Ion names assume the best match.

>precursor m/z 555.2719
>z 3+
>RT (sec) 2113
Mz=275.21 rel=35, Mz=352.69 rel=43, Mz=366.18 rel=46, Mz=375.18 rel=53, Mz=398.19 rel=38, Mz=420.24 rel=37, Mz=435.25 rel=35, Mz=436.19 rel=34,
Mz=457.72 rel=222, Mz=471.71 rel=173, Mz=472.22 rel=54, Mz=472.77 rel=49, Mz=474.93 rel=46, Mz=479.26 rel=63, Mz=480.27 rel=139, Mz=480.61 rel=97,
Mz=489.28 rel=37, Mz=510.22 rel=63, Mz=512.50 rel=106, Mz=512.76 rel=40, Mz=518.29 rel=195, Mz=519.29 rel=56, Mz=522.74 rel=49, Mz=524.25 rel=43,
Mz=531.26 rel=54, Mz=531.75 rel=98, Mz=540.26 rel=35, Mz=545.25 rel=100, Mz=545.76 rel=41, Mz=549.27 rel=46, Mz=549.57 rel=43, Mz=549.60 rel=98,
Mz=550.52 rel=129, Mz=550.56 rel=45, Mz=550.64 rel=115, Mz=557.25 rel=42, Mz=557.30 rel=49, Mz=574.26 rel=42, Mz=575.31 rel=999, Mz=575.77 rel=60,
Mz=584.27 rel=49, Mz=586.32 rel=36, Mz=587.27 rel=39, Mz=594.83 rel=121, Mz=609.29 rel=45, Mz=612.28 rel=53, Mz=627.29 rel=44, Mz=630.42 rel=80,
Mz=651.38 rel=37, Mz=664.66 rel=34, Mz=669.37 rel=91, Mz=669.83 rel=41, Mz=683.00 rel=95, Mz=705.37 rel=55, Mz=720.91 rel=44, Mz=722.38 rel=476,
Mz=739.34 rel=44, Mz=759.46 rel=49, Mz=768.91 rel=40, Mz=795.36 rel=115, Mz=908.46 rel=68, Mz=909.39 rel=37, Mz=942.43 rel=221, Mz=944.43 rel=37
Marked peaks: 518.29 y(4); 575.31 y(5) +G; 722.38 y(6) +F; 510.22 b(4); 609.29 b(5) +V; 795.36 b(7) +EG; 398.19 b(7)^2; 942.43 b(8) +F; 471.71 b(8)^2; 545.25 b(9)^2 +F; 557.30 y(5)-H2O; 705.37 y(6)-NH3; 352.69 y(6)-H2O^2; 908.46 y(8)-H2O; 549.27 precursor-H2O^3; 549.60 precursor-NH3^3
Best match: DKHEVEGFFGTELR - probable
PTMs: none; Theoretical neutral mass: 1662.8002 Da; Error: -3.8 ppm; Explained intensity: 49%; Bond coverage: 6 of 13; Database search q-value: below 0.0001

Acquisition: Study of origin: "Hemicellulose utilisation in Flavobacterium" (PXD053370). organism=Flavobacterium sp. F52. Sample conditions: strain: DSM2064 (UW101); material: whole cells; medium: minimal A medium with xyloglucan. Digestion of the proteins employed trypsin. Data were collected on Orbitrap Fusion.